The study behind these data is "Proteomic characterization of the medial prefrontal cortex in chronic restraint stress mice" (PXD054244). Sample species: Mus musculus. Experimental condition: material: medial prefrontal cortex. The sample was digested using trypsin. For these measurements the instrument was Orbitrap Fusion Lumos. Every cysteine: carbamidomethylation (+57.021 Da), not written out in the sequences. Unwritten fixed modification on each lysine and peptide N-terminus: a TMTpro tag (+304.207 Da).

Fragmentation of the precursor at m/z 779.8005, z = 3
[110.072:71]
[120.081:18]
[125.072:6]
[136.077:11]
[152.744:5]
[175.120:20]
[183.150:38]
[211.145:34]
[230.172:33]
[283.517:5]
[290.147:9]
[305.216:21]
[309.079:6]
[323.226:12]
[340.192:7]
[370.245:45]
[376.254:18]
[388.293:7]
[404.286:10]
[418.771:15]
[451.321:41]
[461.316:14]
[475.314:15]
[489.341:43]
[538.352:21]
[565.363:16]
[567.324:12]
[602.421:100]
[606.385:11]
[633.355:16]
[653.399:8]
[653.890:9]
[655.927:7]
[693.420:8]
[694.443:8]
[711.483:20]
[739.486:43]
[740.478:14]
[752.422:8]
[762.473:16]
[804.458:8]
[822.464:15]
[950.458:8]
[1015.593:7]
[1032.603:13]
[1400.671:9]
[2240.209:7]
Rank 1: ALLHPLLQDPIEQNK
Estimated confidence: 99%
Other candidates: nothing close
Mods: only the fixed ones | Calculated mass: 2336.3713 Da | Precursor mass error: +3.6 ppm | Explained intensity: 65% | Backbone bonds with an ion: 11 of 14 | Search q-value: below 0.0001 | Precursor neutral mass: 2336.380 Da | Order taken from the database: L7-D9, P10-I11
Explained peaks: 451.321 = y1 | 565.363 = y2 | 693.420 = y3 | 822.464 = y4 | 1032.603 = y6 | 376.254 = b1 | 489.341 = b2 | 602.421 = b3 | 739.486 = b4 | 370.245 = b4 2+ | 418.771 = b5 2+ | 475.314 = b6 2+ | 653.399 = b9 2+ | 804.458 = y4-H2O | 1015.593 = y6-NH3 | 711.483 = a4 | 183.150 = internal PL-CO | 211.145 = internal PL | 110.072 = H immonium | 305.216 = intact tag